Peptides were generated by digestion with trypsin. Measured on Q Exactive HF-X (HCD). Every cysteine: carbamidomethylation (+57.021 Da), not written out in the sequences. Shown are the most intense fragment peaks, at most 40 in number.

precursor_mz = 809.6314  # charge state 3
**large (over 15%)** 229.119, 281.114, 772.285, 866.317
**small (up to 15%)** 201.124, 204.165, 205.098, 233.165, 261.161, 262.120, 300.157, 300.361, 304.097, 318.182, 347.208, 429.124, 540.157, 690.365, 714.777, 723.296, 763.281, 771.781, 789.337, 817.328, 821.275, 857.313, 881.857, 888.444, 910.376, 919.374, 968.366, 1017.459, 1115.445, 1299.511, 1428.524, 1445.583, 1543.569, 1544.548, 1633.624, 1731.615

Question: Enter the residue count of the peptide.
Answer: Residues: 20.

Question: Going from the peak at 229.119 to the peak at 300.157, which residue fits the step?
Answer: Gap of 71.038 observed, consistent with residue mass 71.037 for alanine (A).

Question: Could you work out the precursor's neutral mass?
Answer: 2425.872 Da [(m/z − 1.00728) × 3].

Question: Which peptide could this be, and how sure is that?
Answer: VEAK(+4.03)EES(+79.97)EES(+79.97)DEDMGFGLFD
Probability: 99%

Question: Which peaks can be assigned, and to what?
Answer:
mz,ion
281.114,y2
229.119,b2
300.157,b3
690.365,b6
1115.445,b9
821.275,b13^2
714.777,b12-H3PO4^2
1543.569,b13-H3PO4
772.285,b13-H3PO4^2
1731.615,b15-H3PO4
866.317,b15-H3PO4^2
968.366,b17-H3PO4^2
201.124,a2
204.165,int AK(+4.03)
205.098,int GF
233.165,int LF-CO
261.161,int LF
262.120,int GFG
304.097,int DMG
318.182,int FGL